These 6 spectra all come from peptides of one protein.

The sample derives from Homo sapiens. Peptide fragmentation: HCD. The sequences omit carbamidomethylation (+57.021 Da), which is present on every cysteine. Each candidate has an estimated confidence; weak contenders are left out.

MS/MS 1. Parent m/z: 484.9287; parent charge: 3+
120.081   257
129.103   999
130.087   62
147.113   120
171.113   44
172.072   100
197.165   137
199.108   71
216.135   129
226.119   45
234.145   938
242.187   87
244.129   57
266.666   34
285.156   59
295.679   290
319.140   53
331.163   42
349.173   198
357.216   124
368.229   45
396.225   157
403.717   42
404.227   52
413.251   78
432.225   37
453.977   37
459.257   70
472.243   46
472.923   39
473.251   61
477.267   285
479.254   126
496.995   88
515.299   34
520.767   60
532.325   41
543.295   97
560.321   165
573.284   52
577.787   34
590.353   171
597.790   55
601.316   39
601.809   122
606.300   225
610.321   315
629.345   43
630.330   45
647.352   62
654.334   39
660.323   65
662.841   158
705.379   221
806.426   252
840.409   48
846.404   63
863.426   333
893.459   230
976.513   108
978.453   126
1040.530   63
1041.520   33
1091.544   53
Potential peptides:
  KIGNFSTDIKDSK [confident]
Explained peaks: y1-H2O at 129.103, y2 at 234.145, b8 at 863.426, b11^2+ at 610.321, y5^2+ at 295.679, y4 at 477.267, imm F at 120.081, y7 at 806.426, y8 at 893.459, y11^2+ at 606.300, y6 at 705.379, y3 at 349.173, y5 at 590.353, b5 at 560.321, y12^2+ at 662.841, b4-NH3 at 396.225, y2-H2O at 216.135, prec-NH3^3+ at 479.254, int(DIK) at 357.216, b11-NH3^2+ at 601.809, y1 at 147.113, b9 at 976.513, int(GN) at 172.072, b5-NH3 at 543.295, b2 at 242.187, b4 at 413.251, y4-H2O at 459.257, y9 at 1040.530, b8-NH3 at 846.404, y1-NH3 at 130.087, b6 at 647.352, y9^2+ at 520.767, int(IGN) at 285.156, int(KD) at 244.129, y11-NH3^2+ at 597.790, int(GNF) at 319.140, int(DIKD) at 472.243, b6-NH3 at 630.330, int(IG) at 171.113, b6-H2O at 629.345, y3-H2O at 331.163, y7^2+ at 403.717, a5 at 532.325, b11-H2O^2+ at 601.316, y12-NH3^2+ at 654.334, int(IGNF) at 432.225, y10^2+ at 577.787

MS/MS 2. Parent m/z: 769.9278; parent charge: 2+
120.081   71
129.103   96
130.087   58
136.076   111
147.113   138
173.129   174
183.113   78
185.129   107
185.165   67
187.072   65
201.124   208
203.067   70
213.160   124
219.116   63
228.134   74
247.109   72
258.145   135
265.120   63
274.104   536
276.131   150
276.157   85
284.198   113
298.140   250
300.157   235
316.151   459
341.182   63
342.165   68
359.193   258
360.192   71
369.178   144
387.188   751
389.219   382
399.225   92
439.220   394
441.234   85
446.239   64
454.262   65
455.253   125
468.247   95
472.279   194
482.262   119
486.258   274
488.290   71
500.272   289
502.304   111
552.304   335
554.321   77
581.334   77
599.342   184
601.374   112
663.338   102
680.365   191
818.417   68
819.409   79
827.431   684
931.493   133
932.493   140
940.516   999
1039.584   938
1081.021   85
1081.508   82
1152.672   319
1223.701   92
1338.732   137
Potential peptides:
  LSDALVIFQLYEK [confident]
Explained peaks: y7 at 940.516, y8 at 1039.584, b4 at 387.188, y6 at 827.431, int(SDA) at 274.104, b3 at 316.151, y3 at 439.220, int(IFQ) at 389.219, y4 at 552.304, y9 at 1152.672, b5 at 500.272, a4 at 359.193, b3-H2O at 298.140, int(DAL) at 300.157, b2 at 201.124, a5 at 472.279, y5 at 680.365, b6 at 599.342, a2 at 173.129, b4-H2O at 369.178, y1 at 147.113, y11 at 1338.732, y2-H2O at 258.145, int(LV) at 213.160, b5-H2O at 482.262, int(ALV) at 284.198, int(IFQL) at 502.304, imm Y at 136.076, int(AL) at 185.129, y5-NH3 at 663.338, y1-H2O at 129.103, y10 at 1223.701, int(DALV) at 399.225, y2 at 276.157, b2-H2O at 183.113, b6-H2O at 581.334, imm F at 120.081, int(VIFQ) at 488.290, int(SD) at 203.067, int(LV-CO) at 185.165, int(DA) at 187.072, y1-NH3 at 130.087

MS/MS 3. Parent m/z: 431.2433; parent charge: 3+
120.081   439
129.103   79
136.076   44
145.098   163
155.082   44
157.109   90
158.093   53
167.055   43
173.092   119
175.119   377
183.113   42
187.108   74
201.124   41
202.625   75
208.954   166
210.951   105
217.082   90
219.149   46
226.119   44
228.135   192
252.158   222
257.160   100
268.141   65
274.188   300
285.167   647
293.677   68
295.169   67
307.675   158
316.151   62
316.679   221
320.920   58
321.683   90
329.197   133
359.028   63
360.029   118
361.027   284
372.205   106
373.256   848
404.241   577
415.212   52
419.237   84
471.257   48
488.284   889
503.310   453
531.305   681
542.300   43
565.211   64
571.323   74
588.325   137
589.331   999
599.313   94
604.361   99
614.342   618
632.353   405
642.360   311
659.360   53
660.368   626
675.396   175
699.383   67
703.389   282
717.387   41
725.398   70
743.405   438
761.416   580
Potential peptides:
  RQFVTATDVVR [confident]
Explained peaks: y5 at 589.331, y4 at 488.284, y3 at 373.256, b4 at 531.305, b2 at 285.167, y6 at 660.368, b5-H2O at 614.342, y7 at 761.416, a3 at 404.241, a4 at 503.310, imm F at 120.081, y7-H2O at 743.405, b5 at 632.353, y1 at 175.119, y6-H2O at 642.360, y2 at 274.188, b6 at 703.389, b5^2+ at 316.679, a6 at 675.396, int(TA-CO) at 145.098, b5-H2O^2+ at 307.675, int(TA) at 173.092, y7-H2O^2+ at 372.205, y2-NH3 at 257.160, a5 at 604.361, int(TD) at 217.082, y1-H2O at 157.109, y6-H2O^2+ at 321.683, y5-H2O at 571.323, y5^2+ at 295.169, b2-NH3 at 268.141, int(TDV) at 316.151, y1-NH3 at 158.093, b3-NH3 at 415.212, y4-NH3 at 471.257, int(TA-H2O) at 155.082, int(VT-H2O) at 183.113, int(VT) at 201.124

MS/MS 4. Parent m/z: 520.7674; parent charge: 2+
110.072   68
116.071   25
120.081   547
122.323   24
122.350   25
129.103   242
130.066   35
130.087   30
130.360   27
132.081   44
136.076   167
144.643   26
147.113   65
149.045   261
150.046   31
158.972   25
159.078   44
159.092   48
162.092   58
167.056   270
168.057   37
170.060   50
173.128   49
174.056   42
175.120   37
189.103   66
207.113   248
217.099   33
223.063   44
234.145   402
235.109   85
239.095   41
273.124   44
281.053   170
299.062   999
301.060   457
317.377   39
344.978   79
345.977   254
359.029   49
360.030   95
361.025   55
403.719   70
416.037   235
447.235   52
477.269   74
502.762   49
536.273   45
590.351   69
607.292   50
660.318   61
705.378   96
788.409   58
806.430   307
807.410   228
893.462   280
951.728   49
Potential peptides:
  FSTDIKDSK [confident]
Explained peaks: imm F at 120.081, y2 at 234.145, y7 at 806.430, y8 at 893.462, a2 at 207.113, y1-H2O at 129.103, y6 at 705.378, b2 at 235.109, y4 at 477.269, y7^2+ at 403.719, y5 at 590.351, y1 at 147.113, y8^2+ at 447.235, b2-H2O at 217.099, y1-NH3 at 130.087

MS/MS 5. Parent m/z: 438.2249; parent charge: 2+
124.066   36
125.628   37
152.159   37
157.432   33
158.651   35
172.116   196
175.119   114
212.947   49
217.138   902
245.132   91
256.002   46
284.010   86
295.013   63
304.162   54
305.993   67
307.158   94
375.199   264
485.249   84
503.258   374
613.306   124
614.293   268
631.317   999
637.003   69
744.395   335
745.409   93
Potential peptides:
  MLQQAER [confident]
Explained peaks: y5 at 631.317, a2 at 217.138, y4 at 503.258, y6 at 744.395, y5-NH3 at 614.293, y3 at 375.199, y5-H2O at 613.306, y1 at 175.119, y5-H2O^2+ at 307.158, b2 at 245.132, y4-H2O at 485.249, y2 at 304.162

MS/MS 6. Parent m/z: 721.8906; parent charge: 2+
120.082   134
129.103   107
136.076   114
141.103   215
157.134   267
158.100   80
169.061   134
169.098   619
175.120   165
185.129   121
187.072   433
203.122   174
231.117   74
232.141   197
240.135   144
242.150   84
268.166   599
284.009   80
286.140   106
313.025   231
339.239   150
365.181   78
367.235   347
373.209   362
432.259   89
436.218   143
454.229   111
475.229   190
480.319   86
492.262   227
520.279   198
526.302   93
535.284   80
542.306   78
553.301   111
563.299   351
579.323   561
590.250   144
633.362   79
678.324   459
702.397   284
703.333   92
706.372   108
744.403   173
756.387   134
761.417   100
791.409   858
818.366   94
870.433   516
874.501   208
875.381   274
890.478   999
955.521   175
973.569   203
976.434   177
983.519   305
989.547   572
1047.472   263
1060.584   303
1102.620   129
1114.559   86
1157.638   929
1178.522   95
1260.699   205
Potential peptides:
  EGVPAVVIDMSGLR [confident]
Explained peaks: y8 at 890.478, y11 at 1157.638, y7 at 791.409, int(PA) at 169.098, int(VPA) at 268.166, y9 at 989.547, y11^2+ at 579.323, y6 at 678.324, b2 at 187.072, y5 at 563.299, int(VPAV) at 367.235, y10 at 1060.584, int(PA-CO) at 141.103, y1 at 175.120, b5-H2O at 436.218, b2-H2O at 169.061, b5 at 454.229, b6 at 553.301, b3 at 286.140, y4 at 432.259, int(PAVVI) at 480.319, b6-H2O at 535.284, b4-H2O at 365.181

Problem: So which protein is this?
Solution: Plastin-2 (LCP1, P13796).

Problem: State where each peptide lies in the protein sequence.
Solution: KIGNFSTDIKDSK (285-297), FSTDIKDSK (289-297), EGVPAVVIDMSGLR (313-326), MLQQAER (337-343), RQFVTATDVVR (347-357), LSDALVIFQLYEK (420-432).

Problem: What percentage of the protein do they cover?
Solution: covered=58; length=627 residues; coverage=9%